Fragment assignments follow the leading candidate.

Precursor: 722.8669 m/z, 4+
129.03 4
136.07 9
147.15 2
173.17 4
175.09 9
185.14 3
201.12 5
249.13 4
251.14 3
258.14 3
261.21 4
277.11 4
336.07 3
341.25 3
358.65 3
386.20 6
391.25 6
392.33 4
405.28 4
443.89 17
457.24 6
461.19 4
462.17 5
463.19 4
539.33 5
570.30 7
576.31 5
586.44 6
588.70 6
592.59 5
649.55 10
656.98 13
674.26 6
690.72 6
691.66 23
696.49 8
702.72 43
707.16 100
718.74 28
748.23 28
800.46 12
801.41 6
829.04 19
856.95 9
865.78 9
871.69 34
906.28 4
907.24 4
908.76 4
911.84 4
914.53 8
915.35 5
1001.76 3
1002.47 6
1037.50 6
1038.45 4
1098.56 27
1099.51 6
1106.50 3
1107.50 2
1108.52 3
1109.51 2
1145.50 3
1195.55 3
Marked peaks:
175.09,y1
249.13,a2
277.11,b2
405.28,b3
443.89,y8++
539.33,b8++
656.98,y18+++
702.72,y19+++
718.74,precursor-H2O++++
748.23,y20+++ or b20-H2O+++
800.46,y15++
829.04,y22+++
856.95,y16++
871.69,y23+++
1037.50,b18++
Putative IDs:
  M[Oxidation]EQELHHRVIGQNEAVDAVSNAIRR (near certain, 99%)
Mods: oxidation on M1
Share of listed intensity explained: 39%
Bond coverage: 10 of 24
Residues whose order the peaks leave open: M1-E2, E4-H6, G11-D17, V19-R24

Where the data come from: The protein sample was treated with trypsin for digestion. MS2 spectra: HCD, acquired on Orbitrap Fusion. Fragment tolerance: 0.5 m/z.